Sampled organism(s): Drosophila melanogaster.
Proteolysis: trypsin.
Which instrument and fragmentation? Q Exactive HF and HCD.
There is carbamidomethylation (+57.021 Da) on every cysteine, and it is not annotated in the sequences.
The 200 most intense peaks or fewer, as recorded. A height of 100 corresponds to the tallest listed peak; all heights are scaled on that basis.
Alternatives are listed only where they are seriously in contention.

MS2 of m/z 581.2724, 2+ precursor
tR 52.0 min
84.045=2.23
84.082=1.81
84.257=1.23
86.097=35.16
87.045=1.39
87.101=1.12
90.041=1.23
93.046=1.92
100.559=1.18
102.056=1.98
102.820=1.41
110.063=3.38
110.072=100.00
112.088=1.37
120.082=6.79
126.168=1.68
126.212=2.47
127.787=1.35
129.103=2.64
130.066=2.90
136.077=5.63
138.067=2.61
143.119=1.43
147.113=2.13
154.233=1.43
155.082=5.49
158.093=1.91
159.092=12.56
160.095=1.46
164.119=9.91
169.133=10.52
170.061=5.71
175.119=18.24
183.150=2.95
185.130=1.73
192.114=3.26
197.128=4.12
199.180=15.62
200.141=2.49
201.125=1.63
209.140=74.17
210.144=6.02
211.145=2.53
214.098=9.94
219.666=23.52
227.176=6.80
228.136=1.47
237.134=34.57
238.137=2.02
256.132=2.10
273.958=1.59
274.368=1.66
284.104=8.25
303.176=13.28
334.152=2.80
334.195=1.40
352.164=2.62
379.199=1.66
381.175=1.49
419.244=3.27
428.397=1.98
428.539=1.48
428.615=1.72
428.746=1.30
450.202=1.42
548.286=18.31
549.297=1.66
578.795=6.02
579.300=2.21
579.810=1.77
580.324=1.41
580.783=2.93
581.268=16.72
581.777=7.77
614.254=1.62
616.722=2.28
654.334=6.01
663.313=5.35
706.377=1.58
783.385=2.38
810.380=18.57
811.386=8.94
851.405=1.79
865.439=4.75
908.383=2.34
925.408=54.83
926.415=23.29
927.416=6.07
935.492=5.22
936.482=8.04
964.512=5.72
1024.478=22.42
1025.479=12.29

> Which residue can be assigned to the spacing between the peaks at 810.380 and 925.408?
The match is aspartate (D): gap 115.028, residue mass 115.027.

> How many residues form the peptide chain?
The peptide has 9 residues.

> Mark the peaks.
y1 at 175.119 | y3 at 419.244 | y4 at 548.286 | y5 at 663.313 | y6 at 810.380 | y7 at 925.408 | y8 at 1024.478 | b2 at 237.134 | b3 at 352.164 | b5 at 614.254 | y1-NH3 at 158.093 | y7-NH3 at 908.383 | b3-H2O at 334.152 | a2 at 209.140 | parent^2 at 581.268 | immonium E-H2O at 84.045 | immonium L/I at 86.097 | immonium E at 102.056 | immonium H at 110.072 | immonium R-NH3 at 112.088 | immonium F at 120.082 | immonium L/I 13C at 87.101 | a2 13C at 210.144 | b2 13C at 238.137 | y6 13C at 811.386 | y7 13C at 926.415 | y7 13C2 at 927.416 | y8 13C at 1025.479

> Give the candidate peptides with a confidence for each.
HVDFDEMLR (prob. 99%)

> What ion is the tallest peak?
The peak at m/z 110.072 comes from immonium H, that is, the immonium ion of histidine.

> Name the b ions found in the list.
b2, b3 and b5.